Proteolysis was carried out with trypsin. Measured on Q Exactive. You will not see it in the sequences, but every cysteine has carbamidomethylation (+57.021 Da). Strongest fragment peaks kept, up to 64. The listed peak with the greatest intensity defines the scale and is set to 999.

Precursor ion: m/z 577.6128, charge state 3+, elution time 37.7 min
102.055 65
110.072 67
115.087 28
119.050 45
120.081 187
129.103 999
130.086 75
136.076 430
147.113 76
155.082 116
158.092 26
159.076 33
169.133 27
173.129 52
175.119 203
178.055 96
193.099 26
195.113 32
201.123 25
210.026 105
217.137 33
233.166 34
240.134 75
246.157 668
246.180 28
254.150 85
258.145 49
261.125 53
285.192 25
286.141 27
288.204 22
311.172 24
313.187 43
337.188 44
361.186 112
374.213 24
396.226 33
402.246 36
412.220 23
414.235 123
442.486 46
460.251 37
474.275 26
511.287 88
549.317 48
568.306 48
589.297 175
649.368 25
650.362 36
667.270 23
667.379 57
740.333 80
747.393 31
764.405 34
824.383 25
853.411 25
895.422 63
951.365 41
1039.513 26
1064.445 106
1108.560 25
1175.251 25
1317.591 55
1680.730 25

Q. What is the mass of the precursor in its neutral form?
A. 1729.817 Da, the result of (m/z minus 1.00728) times 3.

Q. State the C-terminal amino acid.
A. Arginine [R].

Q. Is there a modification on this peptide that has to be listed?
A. Yes, the following: oxidation on M4.

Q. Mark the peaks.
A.
175.12	y1 +R
288.20	y2 +L
402.25	y3 +N
549.32	y4 +F
650.36	y5 +T
764.41	y6 +N
258.15	b2 +EK
158.09	y1-NH3
240.13	b2-H2O
311.17	b3-H2O
412.22	b4-CH4SO
1064.45	b10-NH3
102.06	a1
120.08	Imm-F
136.08	Imm-Y

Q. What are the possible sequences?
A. EKAM(+15.99)AEAGYNTFNLR (prob. 0.99)

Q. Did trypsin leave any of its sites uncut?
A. Uncut after K2; total 1.

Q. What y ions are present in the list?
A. y1, y2, y3, y4, y5 and y6.

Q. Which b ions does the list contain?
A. b2.

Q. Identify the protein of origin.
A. Tyrosine phenol-lyase (tpl, A0A0B7GY79, Treponema phagedenis), residues 31 to 45.